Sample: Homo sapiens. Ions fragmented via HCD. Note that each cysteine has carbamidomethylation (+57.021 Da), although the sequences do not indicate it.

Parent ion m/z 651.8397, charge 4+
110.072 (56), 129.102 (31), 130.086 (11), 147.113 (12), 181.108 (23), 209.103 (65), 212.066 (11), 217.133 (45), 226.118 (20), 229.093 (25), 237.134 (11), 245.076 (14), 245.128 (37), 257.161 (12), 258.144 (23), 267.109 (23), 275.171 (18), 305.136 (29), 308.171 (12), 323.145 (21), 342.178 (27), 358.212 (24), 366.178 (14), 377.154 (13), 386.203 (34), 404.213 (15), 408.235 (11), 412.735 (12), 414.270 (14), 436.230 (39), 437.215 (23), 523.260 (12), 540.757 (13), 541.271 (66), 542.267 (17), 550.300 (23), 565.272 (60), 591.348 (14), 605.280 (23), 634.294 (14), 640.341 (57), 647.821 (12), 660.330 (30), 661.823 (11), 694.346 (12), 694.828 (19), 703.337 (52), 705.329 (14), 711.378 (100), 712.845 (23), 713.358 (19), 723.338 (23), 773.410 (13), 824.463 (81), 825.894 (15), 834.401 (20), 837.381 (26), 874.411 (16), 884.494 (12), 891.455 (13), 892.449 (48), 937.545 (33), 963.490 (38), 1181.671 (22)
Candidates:
- HANIESANKDELTPFLLAVHEQK [0.99]
Mods: none; Monoisotopic mass: 2603.3344 Da; Error: -1.8 ppm; Explained intensity: 76%; Backbone bonds with an ion: 18 of 22; Protein match: Putative ankyrin repeat domain-containing protein 26-like protein (ANKRD26P1, Q6NSI1); Precursor neutral mass: 2603.330 Da; Residues whose order the peaks leave open: H1-A2, S6-A7, K9-D10, P14-F15
Peak labels: {"711.38": "y6", "824.46": "y7", "541.27": "y4", "209.10": "b2", "565.27": "b5", "640.34": "y5", "110.07": "imm H", "703.34": "b13-H2O 2+", "217.13": "internal PF-CO", "436.23": "b4", "245.13": "internal PF", "386.20": "y3-H2O", "937.55": "y8", "129.10": "y1-H2O", "305.14": "b3-H2O", "837.38": "b8", "358.21": "internal PFL", "267.11": "internal HE", "723.34": "b7", "605.28": "b11 2+", "181.11": "a2", "437.22": "internal AVHE", "258.14": "y2-NH3", "1181.67": "y10", "323.15": "b3", "834.40": "b15 2+", "275.17": "y2", "825.89": "b15-NH3 2+", "404.21": "y3", "366.18": "internal VHE", "705.33": "b7-H2O", "245.08": "internal DE", "634.29": "b6-H2O", "540.76": "b10 2+", "694.35": "y6-NH3", "523.26": "y4-H2O", "257.16": "y2-H2O", "884.49": "y15 2+", "308.17": "internal AVH", "147.11": "y1", "412.74": "y7 2+", "408.24": "a4", "661.82": "b12 2+", "130.09": "y1-NH3", "237.13": "internal VH"}